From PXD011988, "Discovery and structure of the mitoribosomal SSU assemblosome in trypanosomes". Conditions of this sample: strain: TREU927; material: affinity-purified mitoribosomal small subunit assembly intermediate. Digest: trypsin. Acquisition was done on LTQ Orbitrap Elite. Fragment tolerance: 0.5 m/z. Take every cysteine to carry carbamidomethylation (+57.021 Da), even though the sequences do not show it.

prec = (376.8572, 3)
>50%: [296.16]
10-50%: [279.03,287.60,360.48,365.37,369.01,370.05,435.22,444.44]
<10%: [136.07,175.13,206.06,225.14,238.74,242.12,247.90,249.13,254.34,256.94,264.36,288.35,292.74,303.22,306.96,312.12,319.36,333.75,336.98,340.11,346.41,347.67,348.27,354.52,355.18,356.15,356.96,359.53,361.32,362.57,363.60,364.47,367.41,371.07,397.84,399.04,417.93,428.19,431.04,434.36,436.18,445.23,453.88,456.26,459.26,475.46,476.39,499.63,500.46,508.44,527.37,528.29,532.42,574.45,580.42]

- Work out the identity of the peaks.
  242.12: b2
312.12: y2
435.22: y8-H2O^2
444.44: y8^2
508.44: y9^2
527.37: y5
528.29: y5 isotope

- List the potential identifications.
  {"IQCTVGSAHR": "98%"}